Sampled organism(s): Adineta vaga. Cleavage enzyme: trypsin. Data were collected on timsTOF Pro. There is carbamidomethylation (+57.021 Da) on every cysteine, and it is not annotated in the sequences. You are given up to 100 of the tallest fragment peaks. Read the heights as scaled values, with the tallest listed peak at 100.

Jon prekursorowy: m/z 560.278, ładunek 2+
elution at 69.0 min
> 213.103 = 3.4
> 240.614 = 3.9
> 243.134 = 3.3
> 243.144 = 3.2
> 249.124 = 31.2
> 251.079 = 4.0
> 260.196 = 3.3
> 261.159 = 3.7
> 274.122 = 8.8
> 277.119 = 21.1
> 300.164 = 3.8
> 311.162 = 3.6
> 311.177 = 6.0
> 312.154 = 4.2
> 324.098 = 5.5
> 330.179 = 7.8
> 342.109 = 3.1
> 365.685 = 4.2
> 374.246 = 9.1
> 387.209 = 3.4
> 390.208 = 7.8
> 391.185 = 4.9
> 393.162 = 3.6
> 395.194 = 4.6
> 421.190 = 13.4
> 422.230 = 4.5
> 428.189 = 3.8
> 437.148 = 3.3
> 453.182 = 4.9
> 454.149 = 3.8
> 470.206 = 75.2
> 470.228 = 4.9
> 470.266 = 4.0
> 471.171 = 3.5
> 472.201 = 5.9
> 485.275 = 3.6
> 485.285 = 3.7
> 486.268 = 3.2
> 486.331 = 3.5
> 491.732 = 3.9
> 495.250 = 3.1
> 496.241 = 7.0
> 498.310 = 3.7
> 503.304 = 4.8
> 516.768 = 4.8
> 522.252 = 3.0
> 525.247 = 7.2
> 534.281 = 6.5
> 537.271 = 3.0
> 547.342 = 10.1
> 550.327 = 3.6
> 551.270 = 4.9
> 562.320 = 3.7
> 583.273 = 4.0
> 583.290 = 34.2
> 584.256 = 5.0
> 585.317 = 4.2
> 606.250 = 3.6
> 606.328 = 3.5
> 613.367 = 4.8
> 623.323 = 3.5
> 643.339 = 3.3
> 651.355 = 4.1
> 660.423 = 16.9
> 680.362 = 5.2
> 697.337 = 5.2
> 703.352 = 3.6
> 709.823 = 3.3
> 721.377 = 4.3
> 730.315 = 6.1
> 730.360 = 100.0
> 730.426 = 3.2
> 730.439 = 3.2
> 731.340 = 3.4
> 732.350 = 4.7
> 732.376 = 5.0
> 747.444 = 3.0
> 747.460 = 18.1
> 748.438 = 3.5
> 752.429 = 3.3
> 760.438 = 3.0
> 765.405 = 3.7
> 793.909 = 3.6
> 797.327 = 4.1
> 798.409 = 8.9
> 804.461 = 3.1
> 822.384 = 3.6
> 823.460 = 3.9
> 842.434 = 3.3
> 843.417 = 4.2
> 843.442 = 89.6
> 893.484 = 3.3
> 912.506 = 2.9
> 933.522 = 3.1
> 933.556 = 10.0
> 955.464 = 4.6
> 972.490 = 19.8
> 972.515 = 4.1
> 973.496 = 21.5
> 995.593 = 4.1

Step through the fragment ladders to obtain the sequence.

With m/z 560.278 and charge 2+, the precursor has a neutral mass of 1118.541 Da.

y series read C-terminus first; origin at water plus a proton (19.018):
y? 470.206: +451.188 = an unread stretch
y? 583.290: +113.084 = L/I
y? 730.360: +147.070 = F
y? 843.442: +113.082 = L/I
y? 972.490: +129.048 = E
What remains between the final y ion and the whole peptide (MH+)? 147.06 = F

Reading from the N-terminal end, the b series starts at a proton (1.007):
b2 277.119: +276.112 = tentatively E + F, order unknown
b3 390.208: +113.089 = L/I
b4 537.271: +147.063 = F

Reading, N- to C-terminus: FELFL{451.188} (unresolved stretches are given as masses). Leu and Ile weigh the same, so both are written L.

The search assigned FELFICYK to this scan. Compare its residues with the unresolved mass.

451.188 = C[Carbamidomethyl]YK (calculated 451.189)
Its calculated mass is 1118.547 Da, and the precursor gives 1118.541.

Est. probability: 0.98
Fragment assignments: 243.134: int(EL), 249.124: a2, 261.159: int(LF), 274.122: int(IC), 277.119: b2, 365.685: y5++, 374.246: int(LFI), 390.208: b3, 421.190: int(FIC), 422.230: y6++, 453.182: y3-NH3, 470.206: y3, 537.271: b4, 551.270: precursor-H2O++, 583.290: y4, 584.256: int(FICY), 730.360: y5, 843.442: y6, 955.464: y7-NH3, 972.490: y7, 973.496: y7 13C